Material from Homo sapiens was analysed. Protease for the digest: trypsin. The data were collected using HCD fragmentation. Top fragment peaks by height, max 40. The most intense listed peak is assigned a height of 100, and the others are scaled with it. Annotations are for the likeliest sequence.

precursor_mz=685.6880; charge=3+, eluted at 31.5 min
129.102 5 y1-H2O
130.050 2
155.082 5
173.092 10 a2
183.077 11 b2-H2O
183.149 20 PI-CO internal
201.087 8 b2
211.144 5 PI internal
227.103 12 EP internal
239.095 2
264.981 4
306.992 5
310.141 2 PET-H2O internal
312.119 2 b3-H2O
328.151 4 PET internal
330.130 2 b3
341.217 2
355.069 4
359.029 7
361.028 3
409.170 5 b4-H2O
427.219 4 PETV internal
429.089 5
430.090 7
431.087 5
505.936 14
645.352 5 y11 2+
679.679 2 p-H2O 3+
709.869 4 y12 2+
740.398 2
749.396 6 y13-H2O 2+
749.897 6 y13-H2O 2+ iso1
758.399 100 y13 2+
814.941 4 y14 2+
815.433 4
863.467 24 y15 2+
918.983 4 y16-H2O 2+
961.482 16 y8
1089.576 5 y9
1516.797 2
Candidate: EAEPIPETVKPEEKETTK
Estimated probability: 90%
Runners-up: -
Mods: none
Error: +0.1 ppm
Matched intensity: 78%
Cleavages seen: 8 of 17
Source protein: Mediator of RNA polymerase II transcription subunit 6 (MED6, O75586)
Protein positions: 210-227
Taxon: Homo sapiens